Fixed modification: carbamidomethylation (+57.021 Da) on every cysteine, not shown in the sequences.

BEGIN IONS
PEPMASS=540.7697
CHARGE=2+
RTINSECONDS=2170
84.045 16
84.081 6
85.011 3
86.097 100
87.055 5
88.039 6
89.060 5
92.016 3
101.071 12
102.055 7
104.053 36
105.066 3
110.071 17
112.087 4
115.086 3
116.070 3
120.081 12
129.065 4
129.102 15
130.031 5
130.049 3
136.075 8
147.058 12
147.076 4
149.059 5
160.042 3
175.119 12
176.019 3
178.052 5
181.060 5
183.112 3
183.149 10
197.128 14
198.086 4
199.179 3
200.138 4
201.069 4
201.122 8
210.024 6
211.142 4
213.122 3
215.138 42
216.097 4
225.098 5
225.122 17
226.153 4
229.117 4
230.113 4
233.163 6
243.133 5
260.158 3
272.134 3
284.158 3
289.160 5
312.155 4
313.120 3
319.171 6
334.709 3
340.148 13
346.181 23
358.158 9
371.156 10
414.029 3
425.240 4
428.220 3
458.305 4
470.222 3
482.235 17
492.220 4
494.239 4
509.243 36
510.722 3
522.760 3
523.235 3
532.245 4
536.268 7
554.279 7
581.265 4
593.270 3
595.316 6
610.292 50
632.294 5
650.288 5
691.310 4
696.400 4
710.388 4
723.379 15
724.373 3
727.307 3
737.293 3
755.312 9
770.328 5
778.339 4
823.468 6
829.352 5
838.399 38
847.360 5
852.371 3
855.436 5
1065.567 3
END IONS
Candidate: ELDLTYGNR 99%
Molecular formula: C46H73N13O17
Monoisotopic mass: 1079.5247 Da
Mass error: +0.1 ppm
Matched intensity: 51%
Bonds covered: 7 of 8
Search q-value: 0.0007
Protein: Glucose-6-phosphate 1-dehydrogenase (G6PD, P11413)
Precursor neutral mass: 1079.525 Da
Residues the ladder does not order: E1-L2
Peaks accounted for: 86.10 imm(L/I); 610.29 y5; 215.14 a2; 838.40 y7; 509.24 y4; 346.18 y3; 225.12 b2-H2O; 84.05 imm(E-H2O); 723.38 y6; 340.15 b3-H2O; 175.12 y1; 358.16 b3; 201.12 int LD-CO; 136.08 imm(Y); 554.28 b5-H2O; 102.06 a1; 88.04 imm(D); 243.13 b2; 87.06 imm(N); 289.16 y2; 229.12 int LD; 112.09 imm(R-NH3); 492.22 y4-NH3; 272.13 y2-NH3; 593.27 y5-NH3

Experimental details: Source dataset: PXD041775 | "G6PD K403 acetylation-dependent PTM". The sample comes from Homo sapiens. Sample details: strain: HEK293T; material: immunoprecipitated Flag-tagged G6PD (gel band); extract: anti-Flag immunoprecipitation, in-gel tryptic digest. Proteolysis: trypsin. Setup: Q Exactive, HCD.